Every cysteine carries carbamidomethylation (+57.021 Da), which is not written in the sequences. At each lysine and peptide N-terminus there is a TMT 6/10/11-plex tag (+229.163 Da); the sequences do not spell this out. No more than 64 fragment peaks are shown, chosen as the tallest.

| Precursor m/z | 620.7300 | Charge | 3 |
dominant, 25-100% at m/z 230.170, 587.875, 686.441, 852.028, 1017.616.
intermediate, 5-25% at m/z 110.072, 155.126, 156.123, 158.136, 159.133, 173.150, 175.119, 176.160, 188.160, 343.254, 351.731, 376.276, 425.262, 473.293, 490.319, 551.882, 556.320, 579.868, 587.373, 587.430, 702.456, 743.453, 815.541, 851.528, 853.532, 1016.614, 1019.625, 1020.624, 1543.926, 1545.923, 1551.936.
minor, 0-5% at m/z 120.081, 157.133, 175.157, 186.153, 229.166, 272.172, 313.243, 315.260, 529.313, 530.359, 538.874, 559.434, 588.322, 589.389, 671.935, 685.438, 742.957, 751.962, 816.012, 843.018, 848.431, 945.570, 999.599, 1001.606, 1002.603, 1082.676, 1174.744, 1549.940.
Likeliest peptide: KDKDPVNK
Estimated confidence: 0.99
Modified residues: only the fixed ones
Chemical formula: C72[13C]16H150N16[15N]4O22
Mass error: +1.6 ppm
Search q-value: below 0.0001
Protein: Small ribosomal subunit protein eS25 (Rps25, P62852)
Residues: 18-25
Neutral mass: 1859.168 Da
Order taken from the database: none
Labelled peaks:
| m/z | ion |
|---|---|
| 376.276 | y1+ |
| 490.319 | y2+ |
| 589.389 | y3+ |
| 686.441 | y4+ |
| 579.868 | y6++ |
| 587.430 | b1+ |
| 702.456 | b2+ |
| 351.731 | b2++ |
| 530.359 | b3++ |
| 1174.744 | b4+ |
| 587.875 | b4++ |
| 742.957 | b7++ |
| 473.293 | y2-NH3+ |
| 559.434 | a1+ |
| 588.322 | DKD internal |
| 230.170 | cleaved tag |
| 743.453 | b7++ 13C |

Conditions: The sample was prepared from Mus musculus. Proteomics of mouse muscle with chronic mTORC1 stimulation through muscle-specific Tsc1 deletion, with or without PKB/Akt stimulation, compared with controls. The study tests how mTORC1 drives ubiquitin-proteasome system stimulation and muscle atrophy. Conditions of this sample: material: skeletal muscle. The digest was prepared with trypsin. The measurements were made on Q Exactive HF.